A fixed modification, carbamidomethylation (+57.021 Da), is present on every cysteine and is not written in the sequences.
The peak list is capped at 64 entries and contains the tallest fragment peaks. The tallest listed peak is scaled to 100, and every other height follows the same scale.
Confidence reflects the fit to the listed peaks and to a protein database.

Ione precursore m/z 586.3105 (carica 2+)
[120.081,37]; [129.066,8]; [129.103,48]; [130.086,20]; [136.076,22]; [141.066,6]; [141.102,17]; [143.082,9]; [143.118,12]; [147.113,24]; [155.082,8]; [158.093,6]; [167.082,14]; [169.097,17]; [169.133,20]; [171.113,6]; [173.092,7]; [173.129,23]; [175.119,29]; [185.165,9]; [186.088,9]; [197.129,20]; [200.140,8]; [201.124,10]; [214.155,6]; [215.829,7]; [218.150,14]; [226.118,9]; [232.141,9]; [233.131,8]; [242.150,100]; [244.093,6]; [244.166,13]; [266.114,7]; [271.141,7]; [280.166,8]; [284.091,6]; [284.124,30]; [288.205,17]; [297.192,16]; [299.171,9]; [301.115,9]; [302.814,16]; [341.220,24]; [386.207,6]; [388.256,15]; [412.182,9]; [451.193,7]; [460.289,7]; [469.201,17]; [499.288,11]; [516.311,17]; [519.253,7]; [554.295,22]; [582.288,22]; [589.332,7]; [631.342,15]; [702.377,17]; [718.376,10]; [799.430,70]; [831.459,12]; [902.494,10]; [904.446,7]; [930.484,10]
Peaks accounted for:
ion	m/z
y1	147.113
y2	218.150
y4	388.256
y5	516.311
y6	631.342
y7	702.377
y8	799.430
b2	129.066
b3	242.150
y1-H2O	129.103
y1-NH3	130.086
y2-H2O	200.140
y2-NH3	201.124
y5-NH3	499.288
a3	214.155
int. PAD	284.124
int. QGI	299.171
int. DQG	301.115
int. PADQ	412.182
int. PADQG	469.201
int. PADQGI	582.288
Proposed sequence: AGLMPADQGIAK (99%)
Modified residues: none
Elemental formula: C50H86N14O16S
Theoretical neutral mass: 1170.6067 Da
Precursor mass error: -0.2 ppm
Intensity explained: 48%
From protein: GTPase Der (der, B4EZS9)
Location: 93-104
Organism: Proteus mirabilis
Precursor neutral mass: 1170.606 Da
Residues the ladder does not order: A1-G2, G9-I10

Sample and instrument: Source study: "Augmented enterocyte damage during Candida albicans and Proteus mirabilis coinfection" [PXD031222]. Species listed for the study: Candida albicans and Proteus mirabilis HI4320. Recorded for this sample: strain: HI4320; medium: KBM cell culture medium; treatment: none (unconditioned medium); time: 5 h. Digestion enzyme: trypsin. Recorded on Q Exactive HF.